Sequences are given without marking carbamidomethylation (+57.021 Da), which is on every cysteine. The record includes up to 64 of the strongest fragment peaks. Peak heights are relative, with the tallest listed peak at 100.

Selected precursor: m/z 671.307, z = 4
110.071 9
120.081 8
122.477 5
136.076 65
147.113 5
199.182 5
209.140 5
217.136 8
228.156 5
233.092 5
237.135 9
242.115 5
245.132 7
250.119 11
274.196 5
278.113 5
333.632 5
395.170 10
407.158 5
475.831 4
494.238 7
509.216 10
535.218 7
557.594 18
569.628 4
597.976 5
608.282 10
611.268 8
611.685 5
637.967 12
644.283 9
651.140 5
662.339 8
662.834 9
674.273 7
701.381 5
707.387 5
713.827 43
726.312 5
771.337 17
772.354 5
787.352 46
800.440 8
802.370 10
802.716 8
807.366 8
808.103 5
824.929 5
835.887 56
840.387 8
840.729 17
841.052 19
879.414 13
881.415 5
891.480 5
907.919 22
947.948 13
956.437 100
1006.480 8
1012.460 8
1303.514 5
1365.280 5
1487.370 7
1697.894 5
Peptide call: YNEQHVPGSPFTARVTGDDSMRMS, good
Molecular formula: C112H172N34O39S2; Theoretical neutral mass: 2681.1962 Da; Backbone bonds with an ion: 11 of 23; Residues the ladder does not order: H5-V6, T12-D19, S20-S24
Ion assignments:
- 611.268: y5
- 713.827: y13++
- 787.352: y14++
- 835.887: y15++
- 557.594: y15+++
- 879.414: y16++
- 907.919: y17++
- 956.437: y18++
- 637.967: y18+++
- 802.370: y22+++
- 840.387: y23+++
- 278.113: b2
- 407.158: b3
- 535.218: b4
- 771.337: b6
- 1012.460: b9
- 250.119: a2
- 209.140: internal-HV-CO
- 237.135: internal-HV
- 242.115: internal-PGS
- 395.170: internal-EQH
- 494.238: internal-EQHV
- 110.071: H immonium
- 120.081: F immonium
- 136.076: Y immonium
- 840.729: y23+++ 13C

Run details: organism=Homo sapiens. The spectra were recorded with HCD fragmentation.